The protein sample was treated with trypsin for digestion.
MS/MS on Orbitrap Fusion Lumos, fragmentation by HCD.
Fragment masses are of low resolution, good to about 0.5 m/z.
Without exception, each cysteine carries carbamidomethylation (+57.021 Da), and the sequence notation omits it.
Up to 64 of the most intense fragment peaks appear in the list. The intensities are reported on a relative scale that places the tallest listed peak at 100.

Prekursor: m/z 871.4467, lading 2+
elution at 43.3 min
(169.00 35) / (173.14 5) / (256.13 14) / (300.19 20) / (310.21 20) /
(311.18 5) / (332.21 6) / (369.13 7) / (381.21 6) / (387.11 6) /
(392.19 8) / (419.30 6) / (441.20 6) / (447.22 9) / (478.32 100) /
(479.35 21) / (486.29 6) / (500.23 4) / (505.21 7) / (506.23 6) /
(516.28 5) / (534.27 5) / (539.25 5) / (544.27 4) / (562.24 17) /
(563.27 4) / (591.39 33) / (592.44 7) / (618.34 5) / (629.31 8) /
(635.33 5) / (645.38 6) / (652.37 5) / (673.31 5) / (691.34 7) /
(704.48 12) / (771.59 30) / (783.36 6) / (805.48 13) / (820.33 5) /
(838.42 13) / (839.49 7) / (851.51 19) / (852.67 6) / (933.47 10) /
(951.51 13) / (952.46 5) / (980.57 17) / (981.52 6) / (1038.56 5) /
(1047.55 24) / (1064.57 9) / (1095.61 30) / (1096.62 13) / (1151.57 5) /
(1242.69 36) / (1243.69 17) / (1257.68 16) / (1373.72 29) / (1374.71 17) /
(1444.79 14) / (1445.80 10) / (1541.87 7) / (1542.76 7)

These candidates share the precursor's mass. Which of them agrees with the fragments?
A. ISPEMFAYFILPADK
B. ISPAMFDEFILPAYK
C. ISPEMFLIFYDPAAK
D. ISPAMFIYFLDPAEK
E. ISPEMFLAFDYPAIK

B
Matched b and y fragment ions: 4 for A, 17 for B, 4 for C, 8 for D and 6 for E.

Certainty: high, 99%
Annotated peaks:
173.14 → a(2)
310.21 → y(2)
369.13 → b(4)
381.21 → y(3)
478.32 → y(4)
479.35 → y(4) isotope
500.23 → b(5)
591.39 → y(5)
592.44 → y(5) isotope
629.31 → b(6)-H2O
704.48 → y(6)
771.59 → y(13) 2+
851.51 → y(7)
852.67 → y(7) isotope
980.57 → y(8)
981.52 → y(8) isotope
1038.56 → b(9)
1095.61 → y(9)
1096.62 → y(9) isotope
1151.57 → b(10)
1242.69 → y(10)
1243.69 → y(10) isotope
1373.72 → y(11)
1374.71 → y(11) isotope
1444.79 → y(12)
1445.80 → y(12) isotope
1541.87 → y(13)
1542.76 → y(13) isotope